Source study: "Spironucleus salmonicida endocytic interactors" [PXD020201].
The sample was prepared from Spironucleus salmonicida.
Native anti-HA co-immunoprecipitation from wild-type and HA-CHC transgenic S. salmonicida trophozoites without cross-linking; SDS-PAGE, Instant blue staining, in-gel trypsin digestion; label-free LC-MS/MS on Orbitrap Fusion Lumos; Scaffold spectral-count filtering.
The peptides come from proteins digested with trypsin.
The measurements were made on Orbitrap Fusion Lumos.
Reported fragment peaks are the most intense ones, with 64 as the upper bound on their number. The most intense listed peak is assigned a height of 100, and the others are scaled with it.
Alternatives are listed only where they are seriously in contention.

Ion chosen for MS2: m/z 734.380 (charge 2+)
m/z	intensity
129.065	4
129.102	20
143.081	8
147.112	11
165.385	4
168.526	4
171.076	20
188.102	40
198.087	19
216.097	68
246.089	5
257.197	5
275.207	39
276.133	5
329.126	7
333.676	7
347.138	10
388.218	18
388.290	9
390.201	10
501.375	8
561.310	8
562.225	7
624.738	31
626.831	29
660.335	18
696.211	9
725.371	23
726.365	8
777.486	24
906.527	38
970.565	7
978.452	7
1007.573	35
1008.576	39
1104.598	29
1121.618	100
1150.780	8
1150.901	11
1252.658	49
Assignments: 147.112 [y1+ +K], 275.207 [y2+ +K], 388.290 [y3+ +I], 501.375 [y4+ +L], 777.486 [y6+ +FE], 906.527 [y7+ +E], 1007.573 [y8+ +T], 1121.618 [y9+ +N], 561.310 [y9++], 1252.658 [y10+ +M], 626.831 [y10++], 216.097 [b2+ +NT], 347.138 [b3+ +M], 562.225 [b5+ +NT], 129.102 [y1-H2O+], 257.197 [y2-H2O+], 1104.598 [y9-NH3+], 198.087 [b2-H2O+], 329.126 [b3-H2O+], 188.102 [a2+], 725.371 [precursor-H2O++], 246.089 [int. MN], 390.201 [int. FEL], 1008.576 [y8+ 13C]
Peptide call: NTMNTEFELIKK
Estimated confidence: very strong, 99%
Modified residues: none
Calculated mass: 1466.7439 Da
Bond coverage: 9 of 11
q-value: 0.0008
From protein: Uncharacterized protein (SS50377_12046, V6LTE7)
Position in protein: 175-186
Species: Spironucleus salmonicida
Observed mass: 1466.745 Da
Order not shown by the fragments: N1-T2, F7-E8